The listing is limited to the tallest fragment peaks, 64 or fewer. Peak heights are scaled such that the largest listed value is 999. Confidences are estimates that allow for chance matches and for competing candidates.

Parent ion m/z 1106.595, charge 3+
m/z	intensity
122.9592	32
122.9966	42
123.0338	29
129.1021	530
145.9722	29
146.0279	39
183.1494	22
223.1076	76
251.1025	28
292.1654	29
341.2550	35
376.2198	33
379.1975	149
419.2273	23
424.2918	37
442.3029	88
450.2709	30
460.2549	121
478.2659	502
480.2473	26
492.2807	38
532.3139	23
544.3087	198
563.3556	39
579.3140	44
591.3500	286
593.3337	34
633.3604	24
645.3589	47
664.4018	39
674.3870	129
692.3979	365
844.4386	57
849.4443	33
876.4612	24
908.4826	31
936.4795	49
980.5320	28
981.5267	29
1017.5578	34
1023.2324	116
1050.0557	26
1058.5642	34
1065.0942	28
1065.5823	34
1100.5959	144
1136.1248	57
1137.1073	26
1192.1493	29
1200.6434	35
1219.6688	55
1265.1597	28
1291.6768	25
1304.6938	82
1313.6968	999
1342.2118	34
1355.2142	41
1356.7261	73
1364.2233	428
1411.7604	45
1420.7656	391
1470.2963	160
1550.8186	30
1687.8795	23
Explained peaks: {"376.2198": "y4", "544.3087": "y6 +PA", "645.3589": "y7 +T", "849.4443": "y9 +GF", "936.4795": "y10 +S", "1219.6688": "y13 +IGL", "1356.7261": "y14 +H", "1550.8186": "y16 +GH", "1687.8795": "y17 +H", "844.4386": "y17²⁺", "908.4826": "y18²⁺ +K", "1065.0942": "y21²⁺ +SLI", "1100.5959": "y22²⁺ +A", "1136.1248": "y23²⁺ +A", "1200.6434": "y24²⁺ +E", "1265.1597": "y25²⁺ +E", "1313.6968": "y26²⁺ +P", "1364.2233": "y27²⁺ +T", "1420.7656": "y28²⁺ +L", "1470.2963": "y29²⁺ +V", "980.5320": "y29³⁺", "1023.2324": "y30³⁺ +K", "251.1025": "b2 +SY", "379.1975": "b3 +K", "478.2659": "b4 +V", "591.3500": "b5 +L", "692.3979": "b6 +T", "981.5267": "b18²⁺", "1050.0557": "b19²⁺ +H", "129.1021": "y1-H2O", "1304.6938": "y26-H2O²⁺", "1355.2142": "y27-H2O²⁺", "1411.7604": "y28-H2O²⁺", "460.2549": "b4-H2O", "674.3870": "b6-H2O", "223.1076": "a2", "450.2709": "a4", "563.3556": "a5", "664.4018": "a6", "292.1654": "int. YK", "341.2550": "int. KVL", "442.3029": "int. KVLT"}
Top hit: SYKVLTPEEAASLIKHGHHIGLSGFTPAGTAK
Certainty: very strong
Mods: none
Formula: C150H237N41O44
Bonds covered: 20 of 31
From protein: Succinate CoA transferase (Amuc_0206, B2UMA1)
Position in protein: 2-33
Precursor neutral mass: 3316.763 Da

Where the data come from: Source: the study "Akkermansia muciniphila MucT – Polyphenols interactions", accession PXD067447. The biological source of the sample is Akkermansia muciniphila ATCC BAA-835. Sample details: strain: MucT (ATCC BAA-835); material: cells; medium: basal medium; treatment: vehicle control; time: 12 h. The protein sample was treated with trypsin for digestion. The spectra come from Orbitrap Exploris 480, and fragmentation was by HCD.